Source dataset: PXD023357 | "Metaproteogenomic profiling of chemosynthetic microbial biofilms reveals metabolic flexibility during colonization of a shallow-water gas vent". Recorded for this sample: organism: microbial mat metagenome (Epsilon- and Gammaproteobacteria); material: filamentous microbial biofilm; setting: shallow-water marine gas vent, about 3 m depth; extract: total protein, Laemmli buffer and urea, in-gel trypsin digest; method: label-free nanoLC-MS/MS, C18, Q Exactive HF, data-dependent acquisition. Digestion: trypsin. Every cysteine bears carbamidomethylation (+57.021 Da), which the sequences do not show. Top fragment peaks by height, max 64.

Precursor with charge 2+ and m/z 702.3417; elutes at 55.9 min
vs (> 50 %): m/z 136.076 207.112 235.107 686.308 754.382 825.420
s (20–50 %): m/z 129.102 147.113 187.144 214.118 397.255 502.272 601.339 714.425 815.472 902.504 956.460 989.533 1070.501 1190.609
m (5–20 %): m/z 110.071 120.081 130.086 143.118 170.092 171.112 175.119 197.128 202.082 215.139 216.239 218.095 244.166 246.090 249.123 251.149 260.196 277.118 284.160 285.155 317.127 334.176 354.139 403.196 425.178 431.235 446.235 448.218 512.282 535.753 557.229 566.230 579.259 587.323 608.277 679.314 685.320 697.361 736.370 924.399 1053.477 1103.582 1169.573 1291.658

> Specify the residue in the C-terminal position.
Lysine, written K.

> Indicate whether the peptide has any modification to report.
The answer is no.

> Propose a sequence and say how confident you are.
YAVNMAGGQDHLK
Estimated probability: 0.99
Competing matches: none

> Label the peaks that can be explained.
ion	m/z
y1	147.11
y2	260.20
y3	397.26
y4	512.28
y6	697.36
y7	754.38
y8	825.42
y9	956.46
y10	1070.50
y10 2+	535.75
y11	1169.57
b2	235.11
b3	334.18
b4	448.22
b5	579.26
y1-H2O	129.10
y1-NH3	130.09
y7-H2O	736.37
y10-NH3	1053.48
a2	207.11
internal-AV-CO	143.12
internal-AV	171.11
internal-VN	214.12
internal-NM-CO	218.10
internal-NM	246.09
internal-HL	251.15
internal-AVN	285.16
internal-NMA	317.13
H immonium	110.07
Y immonium	136.08

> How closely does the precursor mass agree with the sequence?
Theory gives m/z 702.3404; the error is then +1.8 ppm.